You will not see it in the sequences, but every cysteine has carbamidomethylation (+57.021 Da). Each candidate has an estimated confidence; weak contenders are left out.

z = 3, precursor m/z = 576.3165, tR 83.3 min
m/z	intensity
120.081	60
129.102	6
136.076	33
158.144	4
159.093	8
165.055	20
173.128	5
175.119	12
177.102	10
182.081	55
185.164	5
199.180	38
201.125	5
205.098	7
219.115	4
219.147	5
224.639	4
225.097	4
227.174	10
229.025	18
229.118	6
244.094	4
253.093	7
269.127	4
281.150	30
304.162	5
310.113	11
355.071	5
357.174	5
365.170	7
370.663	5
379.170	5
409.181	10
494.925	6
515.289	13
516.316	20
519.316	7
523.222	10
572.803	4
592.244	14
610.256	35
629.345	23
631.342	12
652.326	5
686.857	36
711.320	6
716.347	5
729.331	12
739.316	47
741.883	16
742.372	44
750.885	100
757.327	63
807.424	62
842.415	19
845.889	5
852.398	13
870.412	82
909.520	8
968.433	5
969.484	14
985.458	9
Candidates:
#1 ILQDIDRELDLVER (confidence 99%)
Formula: C74H127N21O26 | Bonds covered: 10 of 13 | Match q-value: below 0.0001 | Protein match: Protein piccolo (PCLO, Q9Y6V0) | Species: Homo sapiens | Measured neutral mass: 1725.928 Da
Fragment matches:
175.119  y(1)
304.162  y(2)
516.316  y(4)
631.342  y(5)
515.289  y(8)++
572.803  y(9)++
629.345  y(10)++
686.857  y(11)++
750.885  y(12)++
807.424  y(13)++
227.174  b(2)
741.883  y(12)-H2O++
742.372  y(12)-NH3++
199.180  a(2)

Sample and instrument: Source species: Homo sapiens. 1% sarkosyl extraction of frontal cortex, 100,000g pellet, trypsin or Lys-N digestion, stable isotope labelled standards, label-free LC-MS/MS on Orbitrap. Recorded for this sample: material: frontal cortex; clinical group: Alzheimer's disease. The proteins had been digested by trypsin. Instrument = Orbitrap Eclipse; fragmentation = HCD.